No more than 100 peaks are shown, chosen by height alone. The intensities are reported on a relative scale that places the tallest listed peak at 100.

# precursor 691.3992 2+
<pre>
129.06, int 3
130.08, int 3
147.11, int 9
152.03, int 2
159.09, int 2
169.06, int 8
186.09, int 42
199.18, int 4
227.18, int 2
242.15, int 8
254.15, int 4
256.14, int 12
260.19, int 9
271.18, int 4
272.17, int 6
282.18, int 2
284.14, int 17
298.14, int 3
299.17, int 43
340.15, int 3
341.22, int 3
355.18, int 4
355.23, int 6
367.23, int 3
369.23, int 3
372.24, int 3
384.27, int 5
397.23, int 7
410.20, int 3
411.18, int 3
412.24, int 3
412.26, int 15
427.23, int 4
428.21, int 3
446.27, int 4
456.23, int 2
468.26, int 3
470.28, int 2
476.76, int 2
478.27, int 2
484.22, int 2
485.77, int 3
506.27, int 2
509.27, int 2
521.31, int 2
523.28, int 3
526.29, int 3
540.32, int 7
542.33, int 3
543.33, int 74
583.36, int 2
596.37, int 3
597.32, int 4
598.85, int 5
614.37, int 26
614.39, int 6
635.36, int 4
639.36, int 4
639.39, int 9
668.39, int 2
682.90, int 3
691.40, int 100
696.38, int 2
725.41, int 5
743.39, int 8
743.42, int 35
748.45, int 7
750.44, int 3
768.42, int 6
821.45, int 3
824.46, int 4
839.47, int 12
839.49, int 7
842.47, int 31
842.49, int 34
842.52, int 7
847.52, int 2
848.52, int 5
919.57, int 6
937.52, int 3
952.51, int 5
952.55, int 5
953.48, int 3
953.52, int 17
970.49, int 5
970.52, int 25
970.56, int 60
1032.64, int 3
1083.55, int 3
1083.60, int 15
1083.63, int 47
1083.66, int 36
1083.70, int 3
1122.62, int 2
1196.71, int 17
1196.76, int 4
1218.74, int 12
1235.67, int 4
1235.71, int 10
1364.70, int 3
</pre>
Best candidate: GQIIQVEAPWIK - 99%
Mods: none
Elemental formula: C65H104N16O17
Bonds covered: 10 of 11
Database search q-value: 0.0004
Source protein: D-amino-acid oxidase (Dao, O35078)
Location: 199-210
Measured neutral mass: 1380.784 Da
Stretches of unproven order: G1-Q2
Fragment assignments: 147.11 -> y1 | 260.19 -> y2 | 446.27 -> y3 | 543.33 -> y4 | 614.37 -> y5 | 743.42 -> y6 | 842.47 -> y7 | 970.52 -> y8 | 485.77 -> y8 2+ | 1083.63 -> y9 | 1196.71 -> y10 | 598.85 -> y10 2+ | 186.09 -> b2 | 299.17 -> b3 | 412.26 -> b4 | 540.32 -> b5 | 639.39 -> b6 | 768.42 -> b7 | 839.47 -> b8 | 1235.67 -> b11 | 130.08 -> y1-NH3 | 725.41 -> y6-H2O | 824.46 -> y7-H2O | 952.51 -> y8-H2O | 953.52 -> y8-NH3 | 476.76 -> y8-H2O 2+ | 169.06 -> b2-NH3 | 523.28 -> b5-NH3 | 821.45 -> b8-H2O | 271.18 -> a3 | 691.40 -> precursor 2+ | 227.18 -> int. II | 242.15 -> int. QI | 256.14 -> int. PW-CO | 284.14 -> int. PW | 298.14 -> int. EAP | 341.22 -> int. IQV | 355.18 -> int. APW | 355.23 -> int. QII | 397.23 -> int. PWI | 428.21 -> int. QVEA | 468.26 -> int. APWI | 484.22 -> int. EAPW | 159.09 -> immonium W

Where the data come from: The sample was prepared from Rattus rattus. Digested with trypsin. Note that the instrument was TripleTOF 5600.